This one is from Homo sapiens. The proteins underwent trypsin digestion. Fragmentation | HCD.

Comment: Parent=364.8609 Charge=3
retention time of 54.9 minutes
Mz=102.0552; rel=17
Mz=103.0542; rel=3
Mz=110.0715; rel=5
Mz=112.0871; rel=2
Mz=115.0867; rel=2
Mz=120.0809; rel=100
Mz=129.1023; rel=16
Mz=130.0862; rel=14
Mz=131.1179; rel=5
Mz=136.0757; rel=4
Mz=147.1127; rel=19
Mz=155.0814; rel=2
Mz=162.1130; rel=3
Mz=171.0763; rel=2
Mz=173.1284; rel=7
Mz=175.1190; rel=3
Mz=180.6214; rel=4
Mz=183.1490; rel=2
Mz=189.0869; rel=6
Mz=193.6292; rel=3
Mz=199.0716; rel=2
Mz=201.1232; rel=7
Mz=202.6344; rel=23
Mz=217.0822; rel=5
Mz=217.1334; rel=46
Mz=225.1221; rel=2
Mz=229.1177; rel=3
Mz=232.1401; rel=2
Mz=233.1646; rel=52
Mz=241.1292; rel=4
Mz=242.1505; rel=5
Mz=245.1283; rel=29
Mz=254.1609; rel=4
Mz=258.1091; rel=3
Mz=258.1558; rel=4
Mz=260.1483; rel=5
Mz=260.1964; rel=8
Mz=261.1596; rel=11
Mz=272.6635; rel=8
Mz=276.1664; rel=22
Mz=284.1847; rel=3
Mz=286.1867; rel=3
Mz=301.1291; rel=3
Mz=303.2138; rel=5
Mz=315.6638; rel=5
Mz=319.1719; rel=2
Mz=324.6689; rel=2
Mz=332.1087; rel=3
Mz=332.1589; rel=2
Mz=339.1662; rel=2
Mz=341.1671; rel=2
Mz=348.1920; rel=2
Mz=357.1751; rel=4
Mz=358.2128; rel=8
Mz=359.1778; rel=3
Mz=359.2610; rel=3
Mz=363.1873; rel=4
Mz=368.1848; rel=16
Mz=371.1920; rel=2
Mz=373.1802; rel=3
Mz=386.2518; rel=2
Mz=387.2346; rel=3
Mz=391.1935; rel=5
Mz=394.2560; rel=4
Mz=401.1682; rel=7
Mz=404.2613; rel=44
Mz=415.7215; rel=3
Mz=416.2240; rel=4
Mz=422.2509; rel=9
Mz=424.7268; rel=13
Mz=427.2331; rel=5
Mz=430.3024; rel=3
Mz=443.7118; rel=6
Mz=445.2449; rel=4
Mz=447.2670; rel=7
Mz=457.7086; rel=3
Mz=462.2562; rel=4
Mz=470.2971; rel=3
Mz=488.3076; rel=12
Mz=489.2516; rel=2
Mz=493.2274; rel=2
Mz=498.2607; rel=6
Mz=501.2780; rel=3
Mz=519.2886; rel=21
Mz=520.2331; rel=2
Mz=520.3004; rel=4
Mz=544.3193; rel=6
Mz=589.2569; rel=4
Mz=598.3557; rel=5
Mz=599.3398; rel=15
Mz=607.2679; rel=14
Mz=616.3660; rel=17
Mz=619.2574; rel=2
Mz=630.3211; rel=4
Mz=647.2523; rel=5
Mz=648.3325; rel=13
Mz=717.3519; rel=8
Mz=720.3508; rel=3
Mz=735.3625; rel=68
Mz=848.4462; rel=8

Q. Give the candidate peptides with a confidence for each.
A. PFLSEDTRK
Match confidence: confident, 99%
Alternatives: none in contention

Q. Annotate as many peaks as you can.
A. immonium E = 102.0552 | immonium R-NH3 = 112.0871 | immonium F = 120.0809 | y1-H2O = 129.1023 | y1-NH3 = 130.0862 | y1 = 147.1127 | LS-CO internal = 173.1284 | SE-CO internal = 189.0869 | y3-H2O²⁺ = 193.6292 | SE-H2O internal = 199.0716 | LS internal = 201.1232 | y3²⁺ = 202.6344 | SE internal = 217.0822 | a2 = 217.1334 | FL-CO internal = 233.1646 | b2 = 245.1283 | TR internal = 258.1558 | y4²⁺ = 260.1483 | FL internal = 261.1596 | y2-NH3 = 286.1867 | y2 = 303.2138 | y5-H2O²⁺ = 315.6638 | y5²⁺ = 324.6689 | SED internal = 332.1087 | FLS internal = 348.1920 | b3 = 358.2128 | y6-H2O²⁺ = 359.1778 | y6²⁺ = 368.1848 | DTR internal = 373.1802 | y3-H2O = 386.2518 | y3-NH3 = 387.2346 | y3 = 404.2613 | y7-H2O²⁺ = 415.7215 | y7²⁺ = 424.7268 | b4-H2O = 427.2331 | b4 = 445.2449 | y8-H2O²⁺ = 489.2516 | y8²⁺ = 498.2607 | y4-H2O = 501.2780 | y4 = 519.2886 | y5-H2O = 630.3211 | y5 = 648.3325 | y6-H2O = 717.3519 | y6 = 735.3625 | y7 = 848.4462

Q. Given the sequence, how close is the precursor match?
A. Error -0.2 ppm vs. calculated m/z 364.8610.

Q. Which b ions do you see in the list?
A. b2, b3 and b4.

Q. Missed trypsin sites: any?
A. Yes: after R8 (1 in all).

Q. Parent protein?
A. SEC14-like protein 2 (SEC14L2, O76054), residues 207 to 215.